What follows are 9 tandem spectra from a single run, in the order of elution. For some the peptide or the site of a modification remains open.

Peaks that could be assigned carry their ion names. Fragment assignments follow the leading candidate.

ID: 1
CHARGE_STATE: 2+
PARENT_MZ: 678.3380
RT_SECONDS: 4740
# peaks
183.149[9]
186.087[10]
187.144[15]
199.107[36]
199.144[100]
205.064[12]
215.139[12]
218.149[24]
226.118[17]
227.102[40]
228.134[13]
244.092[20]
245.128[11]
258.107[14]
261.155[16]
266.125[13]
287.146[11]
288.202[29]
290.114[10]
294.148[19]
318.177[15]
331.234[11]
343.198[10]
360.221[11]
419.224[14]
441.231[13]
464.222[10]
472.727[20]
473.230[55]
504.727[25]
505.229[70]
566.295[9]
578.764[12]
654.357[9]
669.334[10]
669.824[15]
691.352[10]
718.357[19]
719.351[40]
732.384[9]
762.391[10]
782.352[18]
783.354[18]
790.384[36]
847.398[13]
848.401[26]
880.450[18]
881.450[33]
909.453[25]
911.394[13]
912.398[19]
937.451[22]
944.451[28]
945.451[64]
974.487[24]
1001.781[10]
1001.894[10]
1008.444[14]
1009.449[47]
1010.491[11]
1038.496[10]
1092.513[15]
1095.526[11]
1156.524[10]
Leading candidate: no confident match

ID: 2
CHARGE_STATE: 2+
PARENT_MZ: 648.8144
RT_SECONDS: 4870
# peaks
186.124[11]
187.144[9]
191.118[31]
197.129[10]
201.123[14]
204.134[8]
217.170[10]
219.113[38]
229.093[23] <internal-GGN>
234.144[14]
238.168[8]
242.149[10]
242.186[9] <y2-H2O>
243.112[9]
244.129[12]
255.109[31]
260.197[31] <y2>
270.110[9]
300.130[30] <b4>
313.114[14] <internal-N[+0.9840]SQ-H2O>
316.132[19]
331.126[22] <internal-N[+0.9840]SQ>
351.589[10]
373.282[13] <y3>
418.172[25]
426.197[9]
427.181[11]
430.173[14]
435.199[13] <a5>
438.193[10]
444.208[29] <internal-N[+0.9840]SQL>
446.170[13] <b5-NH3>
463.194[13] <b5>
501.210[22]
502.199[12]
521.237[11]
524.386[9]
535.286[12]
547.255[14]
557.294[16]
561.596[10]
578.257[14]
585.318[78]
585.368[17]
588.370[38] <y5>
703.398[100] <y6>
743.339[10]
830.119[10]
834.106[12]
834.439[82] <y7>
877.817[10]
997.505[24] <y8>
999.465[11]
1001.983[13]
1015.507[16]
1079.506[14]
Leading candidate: AGGNYMN[+0.9840]SQLIK
Certainty: high, 98%
Next best: none

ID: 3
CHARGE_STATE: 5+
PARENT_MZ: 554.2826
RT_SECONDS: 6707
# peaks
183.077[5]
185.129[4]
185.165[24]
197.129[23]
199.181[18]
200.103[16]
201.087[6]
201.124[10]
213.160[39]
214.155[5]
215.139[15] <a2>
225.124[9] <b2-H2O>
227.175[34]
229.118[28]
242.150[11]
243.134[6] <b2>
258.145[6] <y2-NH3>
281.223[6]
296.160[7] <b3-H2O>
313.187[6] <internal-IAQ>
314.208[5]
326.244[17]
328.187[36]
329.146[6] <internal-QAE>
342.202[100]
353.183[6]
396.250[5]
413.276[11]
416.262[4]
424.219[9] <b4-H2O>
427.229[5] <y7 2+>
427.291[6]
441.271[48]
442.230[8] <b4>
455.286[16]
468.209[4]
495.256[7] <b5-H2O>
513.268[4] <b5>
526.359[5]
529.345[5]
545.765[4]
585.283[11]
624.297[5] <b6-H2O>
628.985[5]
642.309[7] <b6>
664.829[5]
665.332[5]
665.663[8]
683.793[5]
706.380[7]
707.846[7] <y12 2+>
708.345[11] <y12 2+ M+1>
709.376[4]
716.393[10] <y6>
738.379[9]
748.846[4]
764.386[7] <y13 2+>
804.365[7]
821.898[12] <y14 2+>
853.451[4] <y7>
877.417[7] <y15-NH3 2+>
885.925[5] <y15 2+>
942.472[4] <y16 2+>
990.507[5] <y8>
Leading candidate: EIAQAEIQLQDISHAEHHAQELQK as its M+1 isotope
Certainty: high, 99%
Next best: none

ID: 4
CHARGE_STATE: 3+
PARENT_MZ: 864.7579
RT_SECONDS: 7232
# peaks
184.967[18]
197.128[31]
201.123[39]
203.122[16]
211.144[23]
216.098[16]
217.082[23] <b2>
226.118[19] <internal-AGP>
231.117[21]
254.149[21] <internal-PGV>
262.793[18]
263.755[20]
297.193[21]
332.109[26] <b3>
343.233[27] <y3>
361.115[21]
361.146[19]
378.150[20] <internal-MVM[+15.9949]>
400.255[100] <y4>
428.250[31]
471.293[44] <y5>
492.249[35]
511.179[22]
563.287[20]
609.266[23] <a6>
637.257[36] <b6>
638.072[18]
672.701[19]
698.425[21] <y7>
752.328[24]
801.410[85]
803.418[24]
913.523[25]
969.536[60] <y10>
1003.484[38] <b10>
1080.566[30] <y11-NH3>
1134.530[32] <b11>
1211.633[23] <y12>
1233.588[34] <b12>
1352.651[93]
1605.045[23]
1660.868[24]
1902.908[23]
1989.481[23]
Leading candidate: TDDPAHPGVLMVM[+15.9949]NQGDVNLAGPVK as its M+1 isotope
Certainty: high, 98%
Next best: none

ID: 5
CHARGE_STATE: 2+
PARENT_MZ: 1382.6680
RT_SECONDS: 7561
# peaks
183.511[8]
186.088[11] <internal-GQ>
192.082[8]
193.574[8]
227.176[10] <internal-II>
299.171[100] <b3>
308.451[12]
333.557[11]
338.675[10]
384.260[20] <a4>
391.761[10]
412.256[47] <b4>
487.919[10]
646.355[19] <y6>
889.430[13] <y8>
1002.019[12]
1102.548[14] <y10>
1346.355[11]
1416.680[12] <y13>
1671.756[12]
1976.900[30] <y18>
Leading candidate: IGQIIFDPNGEYANENVQDNNSALK as its M+1 isotope
Certainty: fairly high, 90%
Next best: none

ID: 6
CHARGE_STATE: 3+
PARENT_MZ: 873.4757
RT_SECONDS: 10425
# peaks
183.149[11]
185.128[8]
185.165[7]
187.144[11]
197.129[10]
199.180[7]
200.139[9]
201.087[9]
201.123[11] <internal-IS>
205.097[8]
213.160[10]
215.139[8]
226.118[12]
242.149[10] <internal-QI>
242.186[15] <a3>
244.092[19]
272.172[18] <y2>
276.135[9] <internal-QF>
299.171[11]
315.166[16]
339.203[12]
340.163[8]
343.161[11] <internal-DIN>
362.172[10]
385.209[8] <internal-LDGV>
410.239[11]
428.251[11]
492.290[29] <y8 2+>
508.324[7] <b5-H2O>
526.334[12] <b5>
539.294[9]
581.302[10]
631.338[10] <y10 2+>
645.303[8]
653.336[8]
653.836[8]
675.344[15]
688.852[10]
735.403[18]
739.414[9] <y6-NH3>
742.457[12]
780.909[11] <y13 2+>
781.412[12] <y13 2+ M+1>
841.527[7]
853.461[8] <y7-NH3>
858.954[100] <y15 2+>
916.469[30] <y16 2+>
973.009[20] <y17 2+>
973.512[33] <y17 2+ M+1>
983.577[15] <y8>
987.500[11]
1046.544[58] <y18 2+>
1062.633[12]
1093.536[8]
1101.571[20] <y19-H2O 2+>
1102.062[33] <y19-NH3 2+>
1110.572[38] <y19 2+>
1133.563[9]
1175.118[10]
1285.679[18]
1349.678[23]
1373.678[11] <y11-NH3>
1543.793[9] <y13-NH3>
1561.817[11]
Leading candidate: VGLKQFLDGVGIEYDINQISRPR as its M+1 isotope
Certainty: fairly high, 90%
Next best: none

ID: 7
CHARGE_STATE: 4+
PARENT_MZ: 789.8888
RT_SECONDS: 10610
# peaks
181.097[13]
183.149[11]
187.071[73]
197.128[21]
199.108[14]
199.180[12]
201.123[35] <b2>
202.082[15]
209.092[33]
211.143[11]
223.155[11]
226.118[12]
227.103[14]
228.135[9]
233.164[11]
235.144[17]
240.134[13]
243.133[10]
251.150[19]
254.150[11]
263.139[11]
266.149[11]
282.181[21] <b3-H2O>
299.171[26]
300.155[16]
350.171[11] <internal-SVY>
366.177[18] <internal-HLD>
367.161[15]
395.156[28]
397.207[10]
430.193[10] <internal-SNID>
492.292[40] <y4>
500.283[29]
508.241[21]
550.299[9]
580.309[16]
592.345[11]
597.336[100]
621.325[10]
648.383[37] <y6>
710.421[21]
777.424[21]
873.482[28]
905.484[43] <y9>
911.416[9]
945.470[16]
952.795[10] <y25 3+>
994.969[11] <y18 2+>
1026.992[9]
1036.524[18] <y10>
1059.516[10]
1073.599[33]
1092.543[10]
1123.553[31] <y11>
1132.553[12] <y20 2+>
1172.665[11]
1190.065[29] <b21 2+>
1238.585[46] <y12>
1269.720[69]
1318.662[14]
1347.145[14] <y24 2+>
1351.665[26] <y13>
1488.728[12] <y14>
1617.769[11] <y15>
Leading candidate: ISVYSNIDFKEEIEHLDSMGAEGVGLFR as its M+1 isotope
Certainty: high, 98%
Next best: none

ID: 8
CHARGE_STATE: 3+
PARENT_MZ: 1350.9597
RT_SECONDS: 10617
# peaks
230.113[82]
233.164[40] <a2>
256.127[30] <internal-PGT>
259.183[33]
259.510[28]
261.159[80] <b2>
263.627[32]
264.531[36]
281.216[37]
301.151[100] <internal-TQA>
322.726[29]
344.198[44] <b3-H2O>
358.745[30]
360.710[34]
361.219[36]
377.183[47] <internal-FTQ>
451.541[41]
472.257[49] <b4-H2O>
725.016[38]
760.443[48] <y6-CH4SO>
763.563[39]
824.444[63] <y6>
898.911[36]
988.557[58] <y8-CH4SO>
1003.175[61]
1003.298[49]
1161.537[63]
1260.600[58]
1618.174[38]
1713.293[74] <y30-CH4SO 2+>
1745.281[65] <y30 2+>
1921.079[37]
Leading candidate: LFTQAPGTYGSQIDELVEDSAWESEEDLDNM[+15.9949]FIKR as its M+1 isotope
Certainty: low, 60%
Next best: other - low, 40%

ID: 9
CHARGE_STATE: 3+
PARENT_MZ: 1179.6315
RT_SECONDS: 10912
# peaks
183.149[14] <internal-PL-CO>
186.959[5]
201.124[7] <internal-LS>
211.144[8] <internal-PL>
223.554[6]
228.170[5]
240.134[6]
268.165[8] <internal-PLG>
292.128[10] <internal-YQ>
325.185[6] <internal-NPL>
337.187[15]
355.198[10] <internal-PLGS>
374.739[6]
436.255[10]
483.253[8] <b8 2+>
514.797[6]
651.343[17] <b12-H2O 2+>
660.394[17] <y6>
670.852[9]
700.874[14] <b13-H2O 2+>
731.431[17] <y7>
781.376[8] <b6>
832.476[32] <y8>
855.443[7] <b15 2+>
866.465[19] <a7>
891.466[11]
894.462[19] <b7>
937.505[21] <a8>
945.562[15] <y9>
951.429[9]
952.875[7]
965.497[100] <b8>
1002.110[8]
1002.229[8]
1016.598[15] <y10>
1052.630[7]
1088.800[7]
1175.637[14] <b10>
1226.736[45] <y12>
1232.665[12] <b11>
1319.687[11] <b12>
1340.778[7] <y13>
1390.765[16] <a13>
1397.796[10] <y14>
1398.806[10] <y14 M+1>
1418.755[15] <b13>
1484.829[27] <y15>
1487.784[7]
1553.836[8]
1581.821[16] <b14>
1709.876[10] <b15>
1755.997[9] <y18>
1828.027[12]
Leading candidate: RHIMENIAPLGSVYQAGTLSGNPLALTAGLETLK as its M+1 isotope
Certainty: fairly high, 95%
Next best: none

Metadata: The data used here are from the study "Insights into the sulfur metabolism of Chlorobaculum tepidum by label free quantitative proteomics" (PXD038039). Sample source (organism): Chlorobaculum tepidum TLS. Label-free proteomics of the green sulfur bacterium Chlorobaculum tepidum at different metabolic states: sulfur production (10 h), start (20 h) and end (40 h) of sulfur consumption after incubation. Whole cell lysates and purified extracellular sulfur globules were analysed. Recorded for this sample: material: whole cell lysate; time: 20 hours post incubation. The proteins had been digested by trypsin. Fragmentation was carried out by HCD.